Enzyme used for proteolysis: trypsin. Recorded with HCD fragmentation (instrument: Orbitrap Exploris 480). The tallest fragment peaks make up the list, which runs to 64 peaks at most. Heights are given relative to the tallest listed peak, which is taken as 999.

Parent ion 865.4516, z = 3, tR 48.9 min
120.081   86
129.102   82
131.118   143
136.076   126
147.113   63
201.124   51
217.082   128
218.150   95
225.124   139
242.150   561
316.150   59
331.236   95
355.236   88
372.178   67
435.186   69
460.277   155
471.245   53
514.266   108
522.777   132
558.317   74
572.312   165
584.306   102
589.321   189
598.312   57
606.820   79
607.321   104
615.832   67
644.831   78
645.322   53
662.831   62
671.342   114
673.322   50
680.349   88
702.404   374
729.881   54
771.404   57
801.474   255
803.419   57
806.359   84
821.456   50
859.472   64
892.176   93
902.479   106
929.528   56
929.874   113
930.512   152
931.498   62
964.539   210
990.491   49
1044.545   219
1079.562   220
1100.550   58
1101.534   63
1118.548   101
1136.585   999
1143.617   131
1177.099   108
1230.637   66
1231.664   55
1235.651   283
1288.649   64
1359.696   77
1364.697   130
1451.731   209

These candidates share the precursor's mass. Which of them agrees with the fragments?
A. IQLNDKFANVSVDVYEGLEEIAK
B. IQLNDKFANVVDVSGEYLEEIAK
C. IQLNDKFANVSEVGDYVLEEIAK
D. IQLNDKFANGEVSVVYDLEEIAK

The peptide is IQLNDKFANVSEVGDYVLEEIAK (C). b and y ions that find a matching peak: 20 for A, 17 for B, 28 for C and 15 for D.

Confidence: 0.99
Assigned peaks: 120.081: immonium F, 129.102: y1-H2O, 136.076: immonium Y, 147.113: y1, 201.124: y2-NH3, 217.082: internal SE, 218.150: y2, 225.124: b2-NH3, 242.150: b2, 316.150: internal VSE, 331.236: y3, 355.236: b3, 372.178: internal LEE, 435.186: internal VGDY, 460.277: y4, 471.245: internal VLEE, 514.266: b9-NH3^2, 522.777: b9^2, 572.312: b10^2, 584.306: b5, 589.321: y5, 606.820: b11-H2O^2, 607.321: b11-NH3^2, 615.832: b11^2, 671.342: b12-H2O^2, 680.349: b12^2, 702.404: y6, 729.881: b13^2, 801.474: y7, 859.472: b7, 930.512: b8, 964.539: y8, 1044.545: b9, 1079.562: y9, 1136.585: y10, 1143.617: b10, 1177.099: y21^2, 1230.637: b11, 1235.651: y11, 1359.696: b12, 1364.697: y12, 1451.731: y13